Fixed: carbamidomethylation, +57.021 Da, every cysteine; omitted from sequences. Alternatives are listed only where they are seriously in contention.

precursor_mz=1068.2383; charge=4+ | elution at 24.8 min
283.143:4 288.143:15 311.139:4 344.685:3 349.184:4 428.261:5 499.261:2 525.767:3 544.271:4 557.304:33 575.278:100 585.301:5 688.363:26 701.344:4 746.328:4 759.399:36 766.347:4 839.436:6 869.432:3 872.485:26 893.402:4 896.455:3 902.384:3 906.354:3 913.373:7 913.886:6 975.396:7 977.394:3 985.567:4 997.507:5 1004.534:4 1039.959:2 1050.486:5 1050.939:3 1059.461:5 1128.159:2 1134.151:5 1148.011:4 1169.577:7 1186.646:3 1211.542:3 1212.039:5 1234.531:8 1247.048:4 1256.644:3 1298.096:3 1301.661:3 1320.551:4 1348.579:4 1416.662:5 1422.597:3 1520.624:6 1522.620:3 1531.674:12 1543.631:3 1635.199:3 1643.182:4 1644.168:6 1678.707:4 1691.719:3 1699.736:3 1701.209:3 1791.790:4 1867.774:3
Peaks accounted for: 349.184 -> y3, 575.278 -> y5, 288.143 -> y5++, 688.363 -> y6, 344.685 -> y6++, 759.399 -> y7, 872.485 -> y8, 985.567 -> y9, 1186.646 -> y11, 1301.661 -> y12, 428.261 -> b4, 557.304 -> b5, 839.436 -> b8, 896.455 -> b9, 997.507 -> b10, 499.261 -> b10++, 1169.577 -> b12, 585.301 -> b12++, 1416.662 -> b14, 1531.674 -> b15, 766.347 -> b15++, 1039.959 -> b20++, 1211.542 -> b23++, 1247.048 -> b24++, 1643.182 -> b31++, 1699.736 -> b32++, 1791.790 -> b34++, 525.767 -> b11-H2O++, 893.402 -> b18-NH3++, 1212.039 -> b23++ isotope
Peptide call: RSLAEPGQGTATSCDPSSFESQQATCNTDSNLLAIPESSR
Confidence in the match: 99%
Also possible: none
Modified residues: only the fixed ones
Molecular formula: C172H277N53O70S2
Mass error: +1.3 ppm
Share of listed intensity explained: 71%
Bonds covered: 19 of 39
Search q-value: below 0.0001
Species: Myxococcus xanthus
Stretches of unproven order: R1-A4, P6-Q8, A11-T12, S13-C14, P16-E20, S21-Q23, T25-T28, S30-N31, P36-E37, S38-R40

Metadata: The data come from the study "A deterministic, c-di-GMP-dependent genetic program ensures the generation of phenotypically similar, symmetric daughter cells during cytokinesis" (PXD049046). Taxonomy: Myxococcus xanthus. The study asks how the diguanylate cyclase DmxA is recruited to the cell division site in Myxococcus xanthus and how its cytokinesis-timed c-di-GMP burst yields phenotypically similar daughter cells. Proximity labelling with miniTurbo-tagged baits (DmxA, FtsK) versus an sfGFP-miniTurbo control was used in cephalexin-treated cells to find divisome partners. Experimental condition: material: cells; treatment: biotin 100 µM and cephalexin 35 µg/ml; time: 4 h; medium: 1% CTT liquid medium; extract: streptavidin enrichment of biotinylated proteins, on-bead tryptic digest. Proteolytic enzyme: trypsin. Instrument = Orbitrap Exploris 480; fragmentation = HCD.